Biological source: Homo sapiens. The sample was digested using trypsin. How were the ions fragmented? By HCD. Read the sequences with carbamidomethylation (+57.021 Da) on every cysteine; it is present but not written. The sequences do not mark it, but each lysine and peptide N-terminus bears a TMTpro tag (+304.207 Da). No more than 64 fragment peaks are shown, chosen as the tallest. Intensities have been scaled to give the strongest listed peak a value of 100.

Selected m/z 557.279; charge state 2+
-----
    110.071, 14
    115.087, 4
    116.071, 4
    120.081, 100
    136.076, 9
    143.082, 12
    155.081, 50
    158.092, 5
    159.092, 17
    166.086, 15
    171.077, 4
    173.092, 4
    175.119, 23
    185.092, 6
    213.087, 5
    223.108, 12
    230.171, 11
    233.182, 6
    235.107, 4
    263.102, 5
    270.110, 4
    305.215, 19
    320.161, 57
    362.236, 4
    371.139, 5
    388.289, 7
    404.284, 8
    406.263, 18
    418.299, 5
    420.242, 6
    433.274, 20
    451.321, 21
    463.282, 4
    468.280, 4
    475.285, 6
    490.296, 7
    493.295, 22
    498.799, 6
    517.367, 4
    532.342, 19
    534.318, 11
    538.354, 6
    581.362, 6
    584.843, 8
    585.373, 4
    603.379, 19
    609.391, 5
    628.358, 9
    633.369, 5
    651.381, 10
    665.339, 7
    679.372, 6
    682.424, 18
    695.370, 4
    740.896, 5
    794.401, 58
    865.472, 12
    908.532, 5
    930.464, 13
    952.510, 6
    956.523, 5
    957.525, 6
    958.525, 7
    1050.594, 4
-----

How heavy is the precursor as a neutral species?
Neutral mass: 1112.543 Da; formula: (m/z − 1.00728) × 2.

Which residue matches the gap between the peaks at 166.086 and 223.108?
Delta = 57.022; match: glycine (G) (residue mass 57.021).

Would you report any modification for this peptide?
Modifications to report: none.

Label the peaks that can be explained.
166.086 (y1 +F), 223.108 (y2 +G), 320.161 (y3 +P), 406.263 (b1 +T), 493.295 (b2 +S), 679.372 (b3 +W), 794.401 (b4 +D), 475.285 (b2-H2O), 930.464 (b6-H2O), 651.381 (a3), 155.081 (int(PG)), 185.092 (int(DP-CO)), 213.087 (int(DP)), 270.110 (int(DPG)), 120.081 (immonium F), 159.092 (immonium W), 305.215 (whole tag)

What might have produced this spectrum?
  TSWDPGF [secure]

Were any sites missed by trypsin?
No site was missed.